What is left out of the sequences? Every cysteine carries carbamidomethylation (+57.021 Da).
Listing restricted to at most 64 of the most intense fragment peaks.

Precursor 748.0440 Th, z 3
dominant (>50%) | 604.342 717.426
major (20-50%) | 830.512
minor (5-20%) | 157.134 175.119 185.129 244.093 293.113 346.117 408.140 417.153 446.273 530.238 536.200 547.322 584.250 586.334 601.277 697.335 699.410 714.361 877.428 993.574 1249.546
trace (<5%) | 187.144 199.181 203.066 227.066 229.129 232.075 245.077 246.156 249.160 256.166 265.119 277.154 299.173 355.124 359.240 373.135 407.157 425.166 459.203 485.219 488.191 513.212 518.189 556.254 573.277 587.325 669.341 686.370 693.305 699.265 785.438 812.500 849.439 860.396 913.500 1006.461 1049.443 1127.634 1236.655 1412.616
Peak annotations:
- y1, 175.119
- y2, 246.156
- y3, 359.240
- y4, 446.273
- y5, 547.322
- y6, 604.342
- y7, 717.426
- y8, 830.512
- y9, 993.574
- y11, 1236.655
- b2, 185.129
- b3, 256.166
- b5, 530.238
- b6, 601.277
- b7, 714.361
- b8, 877.428
- b9, 1006.461
- b11, 1249.546
- b12, 1412.616
- y2-NH3, 229.129
- y6-H2O, 586.334
- y7-H2O, 699.410
- y8-H2O, 812.500
- b5-NH3, 513.212
- b6-NH3, 584.250
- b7-NH3, 697.335
- b8-NH3, 860.396
- a2, 157.134
- a7, 686.370
- int(ED-H2O), 227.066
- int(AC), 232.075
- int(DQ), 244.093
- int(ED), 245.077
- int(IY-CO), 249.160
- int(YE-CO), 265.119
- int(IY), 277.154
- int(YE), 293.113
- int(NAI), 299.173
- int(ACN), 346.117
- int(EDQ-H2O), 355.124
- int(EDQ), 373.135
- int(DQY), 407.157
- int(YED), 408.140
- int(ACNA), 417.153
- int(IACN), 459.203
- int(YEDQ), 536.200
Peptide call: AIACNAIYEDQYLLGTSLAR
Estimated confidence: very strong
Modified residues: only the fixed ones
Calculated monoisotopic mass: 2241.1100 Da
Precursor mass error: +0.1 ppm
Explained intensity: 91%
Backbone bonds with an ion: 16 of 19
Residues whose order the peaks leave open: A1-I2, C4-N5, D10-Q11

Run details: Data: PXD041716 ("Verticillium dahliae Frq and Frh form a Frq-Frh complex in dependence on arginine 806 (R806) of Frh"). The analysed material came from Verticillium dahliae JR2. Recorded for this sample: strain: JR2; material: mycelium; medium: simulated xylem medium; time: 2 days; extract: GFP pull-down eluate. Cleaved with trypsin. Acquisition instrument: Q Exactive HF. The peak lists were processed by MaxQuant, which moves fragments of known charge to their 1+ m/z.